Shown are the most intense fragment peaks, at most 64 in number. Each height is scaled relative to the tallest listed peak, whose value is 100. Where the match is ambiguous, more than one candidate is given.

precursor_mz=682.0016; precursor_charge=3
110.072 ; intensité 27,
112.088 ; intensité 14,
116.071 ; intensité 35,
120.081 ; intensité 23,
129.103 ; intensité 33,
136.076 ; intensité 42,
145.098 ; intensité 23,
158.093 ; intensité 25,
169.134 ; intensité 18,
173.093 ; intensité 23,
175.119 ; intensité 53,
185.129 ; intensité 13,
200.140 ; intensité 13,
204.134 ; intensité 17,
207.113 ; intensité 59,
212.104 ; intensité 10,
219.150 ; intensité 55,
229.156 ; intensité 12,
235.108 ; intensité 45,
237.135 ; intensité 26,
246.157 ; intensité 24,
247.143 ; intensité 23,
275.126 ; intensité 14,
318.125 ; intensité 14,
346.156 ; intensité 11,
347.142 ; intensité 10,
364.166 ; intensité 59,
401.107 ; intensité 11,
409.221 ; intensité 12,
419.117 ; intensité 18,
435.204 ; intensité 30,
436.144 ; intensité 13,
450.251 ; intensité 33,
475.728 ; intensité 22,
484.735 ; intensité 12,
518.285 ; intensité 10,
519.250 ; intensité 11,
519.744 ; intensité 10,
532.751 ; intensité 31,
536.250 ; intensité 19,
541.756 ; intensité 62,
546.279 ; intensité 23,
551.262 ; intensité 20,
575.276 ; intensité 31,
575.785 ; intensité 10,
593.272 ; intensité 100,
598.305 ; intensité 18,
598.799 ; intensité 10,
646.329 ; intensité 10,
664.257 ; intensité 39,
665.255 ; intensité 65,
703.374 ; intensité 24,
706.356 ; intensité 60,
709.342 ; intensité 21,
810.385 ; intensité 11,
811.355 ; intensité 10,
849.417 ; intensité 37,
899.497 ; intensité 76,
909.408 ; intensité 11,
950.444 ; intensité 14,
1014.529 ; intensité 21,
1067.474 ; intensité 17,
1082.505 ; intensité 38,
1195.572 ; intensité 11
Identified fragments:
m/z 204.13: y2
m/z 364.17: y3
m/z 435.20: y4
m/z 536.25: y5
m/z 593.27: y6
m/z 706.36: y7
m/z 849.42: y8
m/z 173.09: b2
m/z 409.22: b4
m/z 546.28: b5
m/z 709.34: b6
m/z 810.39: b7
m/z 484.74: b9 2+
m/z 1082.51: b10
m/z 541.76: b10 2+
m/z 598.31: b11 2+
m/z 129.10: y1-H2O
m/z 346.16: y3-H2O
m/z 347.14: y3-NH3
m/z 950.44: b9-H2O
m/z 475.73: b9-H2O 2+
m/z 532.75: b10-H2O 2+
m/z 145.10: a2
m/z 518.29: a5
m/z 237.14: internal-VH
m/z 275.13: internal-HH
m/z 110.07: immonium H
m/z 136.08: immonium Y
Best hit: TAVHHYTGTNIE[+14.0157]LGTAC[+57.0215]GK
How sure: 90%
Mods: methylation on E12 and carbamidomethylation on C17 | Elemental formula: C87H138N26O29S | Precursor error: -0.7 ppm | Explained intensity: 48% | Bond coverage: 14 of 18 | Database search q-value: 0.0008 | Source protein: Large ribosomal subunit protein eL30 (rpl-30, Q7S7F1) | Precursor neutral mass: 2042.983 Da | Order not fixed by the main ion series: T1-A2, V3-H4, G8-T9, G18-K19

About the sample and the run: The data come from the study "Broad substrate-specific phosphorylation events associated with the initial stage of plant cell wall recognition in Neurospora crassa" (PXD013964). Sample origin: Neurospora crassa. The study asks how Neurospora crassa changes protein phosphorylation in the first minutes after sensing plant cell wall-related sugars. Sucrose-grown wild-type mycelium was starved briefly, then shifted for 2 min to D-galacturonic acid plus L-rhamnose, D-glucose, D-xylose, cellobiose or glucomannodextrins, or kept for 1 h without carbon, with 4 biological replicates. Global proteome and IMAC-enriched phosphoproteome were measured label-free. Recorded for this sample: strain: FGSC 2489; genotype: wild type; medium: Vogel's salts, pre-grown on 2% sucrose; treatment: cellobiose; dose: 0.5%; time: 2 minute. Enzymatic digestion was performed using trypsin. The instrument used was Q Exactive.